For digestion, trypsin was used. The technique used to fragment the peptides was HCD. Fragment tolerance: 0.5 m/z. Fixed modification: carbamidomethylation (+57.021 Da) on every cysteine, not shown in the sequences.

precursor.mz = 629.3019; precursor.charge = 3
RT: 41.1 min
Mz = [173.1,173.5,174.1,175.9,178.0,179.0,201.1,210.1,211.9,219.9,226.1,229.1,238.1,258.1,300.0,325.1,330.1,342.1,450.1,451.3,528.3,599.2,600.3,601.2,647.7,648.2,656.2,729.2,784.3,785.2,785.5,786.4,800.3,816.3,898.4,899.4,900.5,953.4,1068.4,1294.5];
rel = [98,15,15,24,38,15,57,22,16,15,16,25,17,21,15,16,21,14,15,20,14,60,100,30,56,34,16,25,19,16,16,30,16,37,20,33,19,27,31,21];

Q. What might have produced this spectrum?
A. SIEVYPEDHSEPQSLR
Reliability: very strong
Alternatives: none close

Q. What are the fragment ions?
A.
600.3 y5
173.1 a2
599.2 y10^2+
201.1 b2
647.7 y11^2+
816.3 y7
1068.4 y9
601.2 y5 isotope
953.4 y8
729.2 y12^2+ or y6
1294.5 y11
330.1 b3
800.3 b14^2+ or b7-H2O